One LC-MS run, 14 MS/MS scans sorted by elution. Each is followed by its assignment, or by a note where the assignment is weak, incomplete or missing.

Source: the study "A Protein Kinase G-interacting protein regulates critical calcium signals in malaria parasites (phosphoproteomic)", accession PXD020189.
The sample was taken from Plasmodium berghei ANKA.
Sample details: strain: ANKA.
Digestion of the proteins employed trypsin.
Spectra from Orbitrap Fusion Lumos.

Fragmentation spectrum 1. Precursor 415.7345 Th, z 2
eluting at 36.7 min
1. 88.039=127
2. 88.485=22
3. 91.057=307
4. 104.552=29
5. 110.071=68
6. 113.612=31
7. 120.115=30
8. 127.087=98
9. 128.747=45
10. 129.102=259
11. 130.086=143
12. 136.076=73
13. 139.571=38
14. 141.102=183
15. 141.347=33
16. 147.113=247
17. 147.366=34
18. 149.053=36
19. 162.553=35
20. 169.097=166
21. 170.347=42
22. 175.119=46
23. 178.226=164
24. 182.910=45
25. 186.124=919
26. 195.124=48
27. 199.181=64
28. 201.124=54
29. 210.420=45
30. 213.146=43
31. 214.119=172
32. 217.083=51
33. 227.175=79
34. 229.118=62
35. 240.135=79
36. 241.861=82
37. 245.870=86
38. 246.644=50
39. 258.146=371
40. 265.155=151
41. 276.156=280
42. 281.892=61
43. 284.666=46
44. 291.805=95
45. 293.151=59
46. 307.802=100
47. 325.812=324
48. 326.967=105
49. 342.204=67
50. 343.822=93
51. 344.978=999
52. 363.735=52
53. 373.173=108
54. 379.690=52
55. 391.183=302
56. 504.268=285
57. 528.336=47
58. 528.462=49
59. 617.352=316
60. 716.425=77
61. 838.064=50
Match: NVILDEK [firm]
Modifications: none
Mass error: -0.1 ppm
Precursor neutral mass: 829.454 Da
Ion assignments:
186.124,a2
258.146,y2-H2O
617.352,y5
391.183,y3
504.268,y4
276.156,y2
129.102,y1-H2O
147.113,y1
214.119,b2
130.086,y1-NH3
88.039,D immonium
373.173,y3-H2O
716.425,y6
342.204,internal ILD

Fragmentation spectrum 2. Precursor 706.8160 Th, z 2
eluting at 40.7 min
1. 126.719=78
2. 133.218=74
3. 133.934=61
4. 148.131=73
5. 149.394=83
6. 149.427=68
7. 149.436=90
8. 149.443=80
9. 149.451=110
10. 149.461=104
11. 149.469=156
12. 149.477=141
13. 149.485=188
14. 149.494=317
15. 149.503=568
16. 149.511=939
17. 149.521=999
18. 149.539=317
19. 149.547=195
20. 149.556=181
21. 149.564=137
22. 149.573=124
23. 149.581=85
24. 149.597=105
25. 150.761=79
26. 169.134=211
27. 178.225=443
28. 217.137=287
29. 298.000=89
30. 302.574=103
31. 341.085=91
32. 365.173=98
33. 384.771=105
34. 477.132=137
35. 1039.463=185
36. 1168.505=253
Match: LMEYEQDEEVK [tentative]
Precursor neutral mass: 1411.617 Da
Ion assignments:
217.137,a2
1168.505,y9
1039.463,y8
365.173,y6-H2O²⁺

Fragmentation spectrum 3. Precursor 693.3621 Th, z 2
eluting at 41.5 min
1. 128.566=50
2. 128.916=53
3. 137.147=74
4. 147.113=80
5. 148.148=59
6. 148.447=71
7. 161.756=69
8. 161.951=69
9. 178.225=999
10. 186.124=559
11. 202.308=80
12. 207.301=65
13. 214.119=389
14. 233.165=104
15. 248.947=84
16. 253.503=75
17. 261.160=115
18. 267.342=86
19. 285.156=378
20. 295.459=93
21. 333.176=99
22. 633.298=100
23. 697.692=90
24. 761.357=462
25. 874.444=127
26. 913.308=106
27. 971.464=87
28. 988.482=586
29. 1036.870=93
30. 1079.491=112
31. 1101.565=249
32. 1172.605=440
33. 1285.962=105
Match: NVAINIQNENTR [firm]
Modifications: none
Mass error: +2.7 ppm
Precursor neutral mass: 1384.710 Da
Ion assignments:
988.482,y8
186.124,a2
761.357,y6
1172.605,y10
214.119,b2
285.156,b3
1101.565,y9
874.444,y7
633.298,y5
971.464,y8-NH3

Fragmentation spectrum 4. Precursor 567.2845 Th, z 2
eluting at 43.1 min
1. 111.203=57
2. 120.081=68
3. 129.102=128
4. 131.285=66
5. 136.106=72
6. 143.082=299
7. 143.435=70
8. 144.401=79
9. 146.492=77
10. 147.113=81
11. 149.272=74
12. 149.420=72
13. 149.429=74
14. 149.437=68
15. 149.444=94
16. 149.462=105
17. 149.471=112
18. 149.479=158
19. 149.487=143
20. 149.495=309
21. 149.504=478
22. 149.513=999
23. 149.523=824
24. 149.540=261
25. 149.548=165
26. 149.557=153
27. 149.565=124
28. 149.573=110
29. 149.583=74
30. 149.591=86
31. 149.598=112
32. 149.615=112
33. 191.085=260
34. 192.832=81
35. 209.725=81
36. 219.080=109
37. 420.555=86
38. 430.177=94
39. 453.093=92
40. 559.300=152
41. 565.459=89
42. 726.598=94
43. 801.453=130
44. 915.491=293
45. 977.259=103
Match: SMNDAQNLIK [fair]
Precursor neutral mass: 1132.554 Da
Ion assignments:
915.491,y8
191.085,a2
801.453,y7
129.102,y1-H2O
219.080,b2
147.113,y1

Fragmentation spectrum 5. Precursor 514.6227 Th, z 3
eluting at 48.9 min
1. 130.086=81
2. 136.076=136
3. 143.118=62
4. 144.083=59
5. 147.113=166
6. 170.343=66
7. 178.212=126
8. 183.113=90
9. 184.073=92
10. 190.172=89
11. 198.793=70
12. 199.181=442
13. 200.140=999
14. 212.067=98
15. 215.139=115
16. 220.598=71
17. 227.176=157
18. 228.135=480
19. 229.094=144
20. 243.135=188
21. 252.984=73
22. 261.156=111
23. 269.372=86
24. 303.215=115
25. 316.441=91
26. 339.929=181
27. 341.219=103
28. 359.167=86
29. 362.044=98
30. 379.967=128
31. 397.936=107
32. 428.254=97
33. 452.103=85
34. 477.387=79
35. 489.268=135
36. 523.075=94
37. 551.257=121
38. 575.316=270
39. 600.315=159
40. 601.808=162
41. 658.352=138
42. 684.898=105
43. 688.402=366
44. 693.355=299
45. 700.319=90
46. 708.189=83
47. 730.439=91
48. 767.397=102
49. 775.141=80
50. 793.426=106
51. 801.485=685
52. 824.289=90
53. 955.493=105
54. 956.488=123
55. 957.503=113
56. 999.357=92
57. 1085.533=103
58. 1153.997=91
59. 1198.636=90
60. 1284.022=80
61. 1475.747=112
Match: IILDNNEIKNIDK [good]
Modifications: none
Mass error: +0.1 ppm
Precursor neutral mass: 1540.846 Da
Ion assignments:
199.181,a2
575.316,b10-H2O²⁺
147.113,y1
601.808,y10²⁺
227.176,b2
658.352,y11²⁺
489.268,y4
730.439,y6
130.086,y1-NH3

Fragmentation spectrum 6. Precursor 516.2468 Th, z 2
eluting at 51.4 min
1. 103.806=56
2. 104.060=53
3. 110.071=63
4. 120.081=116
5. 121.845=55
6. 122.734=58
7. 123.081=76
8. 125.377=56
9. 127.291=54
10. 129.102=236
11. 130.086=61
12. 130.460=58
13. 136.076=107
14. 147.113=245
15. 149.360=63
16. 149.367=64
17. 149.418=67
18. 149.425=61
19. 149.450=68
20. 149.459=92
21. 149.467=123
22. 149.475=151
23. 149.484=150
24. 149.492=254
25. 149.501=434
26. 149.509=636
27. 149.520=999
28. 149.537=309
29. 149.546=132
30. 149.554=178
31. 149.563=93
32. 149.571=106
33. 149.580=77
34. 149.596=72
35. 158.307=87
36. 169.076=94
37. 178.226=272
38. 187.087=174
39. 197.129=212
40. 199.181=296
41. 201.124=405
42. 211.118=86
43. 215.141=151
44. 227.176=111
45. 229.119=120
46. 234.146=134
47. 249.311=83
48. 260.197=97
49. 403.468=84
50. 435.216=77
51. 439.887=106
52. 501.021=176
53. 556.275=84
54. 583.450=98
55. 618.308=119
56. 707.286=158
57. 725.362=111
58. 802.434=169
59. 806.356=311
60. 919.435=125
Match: unidentified
Precursor neutral mass: 1030.479 Da

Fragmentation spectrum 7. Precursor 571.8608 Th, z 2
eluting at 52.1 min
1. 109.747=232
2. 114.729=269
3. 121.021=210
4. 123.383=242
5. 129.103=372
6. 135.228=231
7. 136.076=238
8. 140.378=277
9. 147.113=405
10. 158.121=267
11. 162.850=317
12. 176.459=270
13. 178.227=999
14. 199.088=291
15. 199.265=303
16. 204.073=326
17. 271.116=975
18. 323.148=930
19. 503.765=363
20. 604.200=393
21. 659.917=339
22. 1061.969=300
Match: unassigned
Precursor neutral mass: 1141.707 Da

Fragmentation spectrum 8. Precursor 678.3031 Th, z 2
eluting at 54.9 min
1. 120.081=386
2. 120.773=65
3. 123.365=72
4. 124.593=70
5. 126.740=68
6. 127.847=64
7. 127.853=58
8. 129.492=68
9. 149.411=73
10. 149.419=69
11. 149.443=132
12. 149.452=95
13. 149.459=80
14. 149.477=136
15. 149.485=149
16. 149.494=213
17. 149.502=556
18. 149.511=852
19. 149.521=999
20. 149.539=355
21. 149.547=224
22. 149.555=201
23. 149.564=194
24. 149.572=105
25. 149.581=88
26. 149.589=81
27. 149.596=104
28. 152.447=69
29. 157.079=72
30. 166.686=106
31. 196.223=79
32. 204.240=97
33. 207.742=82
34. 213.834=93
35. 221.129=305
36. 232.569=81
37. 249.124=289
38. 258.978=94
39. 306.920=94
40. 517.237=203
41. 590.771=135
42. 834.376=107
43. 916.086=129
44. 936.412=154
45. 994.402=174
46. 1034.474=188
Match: TFIC[Carbamidomethyl]YYVM[Oxidation]DK [tentative]
Precursor neutral mass: 1354.592 Da
Ion assignments:
120.081,F immonium
221.129,a2
249.124,b2
994.402,y7
834.376,y6

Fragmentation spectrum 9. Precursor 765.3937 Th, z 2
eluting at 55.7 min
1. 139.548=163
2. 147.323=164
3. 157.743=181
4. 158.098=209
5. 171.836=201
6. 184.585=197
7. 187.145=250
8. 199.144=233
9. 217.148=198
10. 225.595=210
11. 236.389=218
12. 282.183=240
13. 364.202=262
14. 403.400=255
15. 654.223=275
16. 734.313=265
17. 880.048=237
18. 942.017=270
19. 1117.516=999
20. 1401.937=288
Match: unassigned
Precursor neutral mass: 1528.773 Da

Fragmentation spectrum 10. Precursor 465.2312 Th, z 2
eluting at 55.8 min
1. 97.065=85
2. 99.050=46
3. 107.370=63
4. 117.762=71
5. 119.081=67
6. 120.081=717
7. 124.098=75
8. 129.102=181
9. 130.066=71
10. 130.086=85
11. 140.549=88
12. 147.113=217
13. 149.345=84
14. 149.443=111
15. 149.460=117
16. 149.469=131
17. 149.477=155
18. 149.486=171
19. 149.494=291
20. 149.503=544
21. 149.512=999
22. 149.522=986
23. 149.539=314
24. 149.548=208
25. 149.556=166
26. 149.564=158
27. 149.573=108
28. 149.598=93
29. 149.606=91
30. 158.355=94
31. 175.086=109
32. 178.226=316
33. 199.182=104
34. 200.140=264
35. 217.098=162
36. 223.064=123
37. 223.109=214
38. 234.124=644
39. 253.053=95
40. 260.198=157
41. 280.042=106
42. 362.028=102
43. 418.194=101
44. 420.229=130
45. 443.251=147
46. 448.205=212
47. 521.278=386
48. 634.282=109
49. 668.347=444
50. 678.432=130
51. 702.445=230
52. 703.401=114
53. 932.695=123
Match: NFFTC[Carbamidomethyl]LK [good]
Modifications: carbamidomethylation on C5
Mass error: +0.2 ppm
Precursor neutral mass: 928.448 Da
Ion assignments:
120.081,F immonium
234.124,a2
668.347,y5
521.278,y4
147.113,y1
129.102,y1-H2O
260.198,y2
420.229,y3
130.086,y1-NH3

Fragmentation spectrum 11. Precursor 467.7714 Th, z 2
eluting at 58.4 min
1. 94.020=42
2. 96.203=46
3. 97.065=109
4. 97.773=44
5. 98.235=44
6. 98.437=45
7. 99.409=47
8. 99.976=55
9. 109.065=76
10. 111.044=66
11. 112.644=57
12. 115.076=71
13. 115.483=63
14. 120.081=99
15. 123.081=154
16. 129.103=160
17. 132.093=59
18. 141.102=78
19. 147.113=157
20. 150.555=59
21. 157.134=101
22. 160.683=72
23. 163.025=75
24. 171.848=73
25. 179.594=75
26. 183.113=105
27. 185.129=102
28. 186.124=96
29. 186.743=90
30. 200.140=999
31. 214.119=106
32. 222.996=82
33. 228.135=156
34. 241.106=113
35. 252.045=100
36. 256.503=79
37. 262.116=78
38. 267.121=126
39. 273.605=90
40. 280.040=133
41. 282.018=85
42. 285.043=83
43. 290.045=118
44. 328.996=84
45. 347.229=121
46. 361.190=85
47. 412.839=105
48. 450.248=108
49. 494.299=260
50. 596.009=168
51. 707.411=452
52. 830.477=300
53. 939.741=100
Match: NINVFSLK [tentative]
Precursor neutral mass: 933.528 Da
Ion assignments:
200.140,a2
707.411,y6
494.299,y4
129.103,y1-H2O
147.113,y1
228.135,b2
347.229,y3
120.081,F immonium
361.190,internal NVF

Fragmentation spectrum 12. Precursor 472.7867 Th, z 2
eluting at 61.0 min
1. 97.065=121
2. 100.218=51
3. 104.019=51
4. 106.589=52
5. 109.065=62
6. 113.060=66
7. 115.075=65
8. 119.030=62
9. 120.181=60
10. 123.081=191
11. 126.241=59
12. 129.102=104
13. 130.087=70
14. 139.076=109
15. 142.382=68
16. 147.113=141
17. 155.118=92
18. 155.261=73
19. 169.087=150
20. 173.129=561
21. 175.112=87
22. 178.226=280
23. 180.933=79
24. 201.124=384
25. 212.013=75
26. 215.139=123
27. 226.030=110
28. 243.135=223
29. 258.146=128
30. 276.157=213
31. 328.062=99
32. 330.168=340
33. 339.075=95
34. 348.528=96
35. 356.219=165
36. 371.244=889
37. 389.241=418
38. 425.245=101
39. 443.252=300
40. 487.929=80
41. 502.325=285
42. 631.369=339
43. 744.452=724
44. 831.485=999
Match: LSLEILEK [good]
Modifications: none
Mass error: -0.2 ppm
Precursor neutral mass: 943.559 Da
Ion assignments:
831.485,y7
744.452,y6
173.129,a2
389.241,y3
201.124,b2
330.168,internal SLE
631.369,y5
443.252,b4
502.325,y4
243.135,internal LE
276.157,y2
356.219,internal LEI
147.113,y1
258.146,y2-H2O
215.139,internal LE-CO
129.102,y1-H2O
425.245,b4-H2O
130.087,y1-NH3

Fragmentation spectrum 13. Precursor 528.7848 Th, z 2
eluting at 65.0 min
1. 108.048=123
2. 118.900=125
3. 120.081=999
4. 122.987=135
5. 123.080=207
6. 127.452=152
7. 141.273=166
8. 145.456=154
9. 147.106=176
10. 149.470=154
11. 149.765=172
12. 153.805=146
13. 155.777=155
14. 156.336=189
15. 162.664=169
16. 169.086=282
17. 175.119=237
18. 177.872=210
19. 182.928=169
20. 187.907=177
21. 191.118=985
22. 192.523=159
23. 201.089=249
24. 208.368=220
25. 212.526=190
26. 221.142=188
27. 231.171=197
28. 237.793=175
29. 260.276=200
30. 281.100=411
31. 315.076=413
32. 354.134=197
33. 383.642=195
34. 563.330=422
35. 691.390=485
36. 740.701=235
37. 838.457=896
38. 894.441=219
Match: AFFQQFIR [fair]
Precursor neutral mass: 1055.555 Da
Ion assignments:
120.081,F immonium
191.118,a2
838.457,y6
691.390,y5
563.330,y4
175.119,y1

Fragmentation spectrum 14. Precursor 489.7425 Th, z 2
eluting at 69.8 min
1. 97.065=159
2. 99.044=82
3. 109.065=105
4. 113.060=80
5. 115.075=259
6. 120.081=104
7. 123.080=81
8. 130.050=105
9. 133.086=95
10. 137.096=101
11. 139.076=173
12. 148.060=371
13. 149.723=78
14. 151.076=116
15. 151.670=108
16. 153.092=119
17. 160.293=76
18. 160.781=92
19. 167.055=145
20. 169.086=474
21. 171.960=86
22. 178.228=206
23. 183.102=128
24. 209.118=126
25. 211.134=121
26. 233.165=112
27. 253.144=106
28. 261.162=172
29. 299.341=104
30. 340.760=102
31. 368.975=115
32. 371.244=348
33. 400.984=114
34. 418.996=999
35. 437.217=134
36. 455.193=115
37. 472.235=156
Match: not identified
Precursor neutral mass: 977.470 Da